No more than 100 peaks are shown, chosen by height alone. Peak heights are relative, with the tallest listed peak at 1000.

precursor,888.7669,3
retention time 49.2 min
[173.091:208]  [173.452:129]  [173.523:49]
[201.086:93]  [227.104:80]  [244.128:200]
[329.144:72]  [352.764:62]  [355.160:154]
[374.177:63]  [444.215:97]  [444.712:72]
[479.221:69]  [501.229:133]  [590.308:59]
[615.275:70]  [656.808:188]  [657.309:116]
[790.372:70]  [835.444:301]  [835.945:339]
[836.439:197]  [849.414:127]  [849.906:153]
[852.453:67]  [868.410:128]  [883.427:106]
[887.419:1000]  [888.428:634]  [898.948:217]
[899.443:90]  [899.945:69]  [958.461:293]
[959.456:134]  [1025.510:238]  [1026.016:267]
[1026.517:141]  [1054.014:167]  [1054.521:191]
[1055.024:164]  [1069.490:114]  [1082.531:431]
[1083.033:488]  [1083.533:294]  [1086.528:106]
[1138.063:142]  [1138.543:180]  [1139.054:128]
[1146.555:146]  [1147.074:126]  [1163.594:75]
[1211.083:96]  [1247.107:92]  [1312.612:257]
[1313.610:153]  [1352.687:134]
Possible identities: {"TAAEQGGPGVVKEQPEQAPSQDQAGGK": 0.99}
Calculated mass: 2663.2787 Da
Bonds covered: 13 of 26
Protein match: Polysaccharide deacetylase (CLOSTASPAR_06439, C0DAY4)
Position in protein: 40-66
Taxon: [Clostridium] asparagiforme
Neutral mass: 2663.279 Da
Ion assignments:
790.372: y8
444.215: y9++
958.461: y10
1086.528: y11
1312.612: y13
656.808: y13++
849.414: y16++
898.948: y17++
1025.510: y20++
1054.014: y21++
1082.531: y22++
1146.555: y23++
1211.083: y24++
173.091: b2
244.128: b3
501.229: b5
615.275: b7
868.410: b10
1352.687: b14
1069.490: y11-NH3
1138.063: y23-NH3++
355.160: b4-H2O
201.086: internal AE
227.104: internal PE
329.144: internal AEQ
657.309: y13++ isotope
899.443: y17++ isotope
899.945: y17++ 2nd isotope
1026.016: y20++ isotope
1026.517: y20++ 2nd isotope
1054.521: y21++ isotope
1055.024: y21++ 2nd isotope
1083.033: y22++ isotope
1083.533: y22++ 2nd isotope
1313.610: y13 isotope

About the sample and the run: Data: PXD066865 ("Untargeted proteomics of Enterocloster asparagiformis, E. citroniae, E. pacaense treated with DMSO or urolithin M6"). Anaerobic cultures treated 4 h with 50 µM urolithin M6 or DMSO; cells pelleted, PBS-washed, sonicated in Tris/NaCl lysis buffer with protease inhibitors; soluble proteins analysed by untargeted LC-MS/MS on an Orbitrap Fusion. Conditions of this sample: material: cell lysate; treatment: vehicle (DMSO); time: 4 h. The sample was digested using trypsin. Spectra were acquired on Orbitrap Fusion.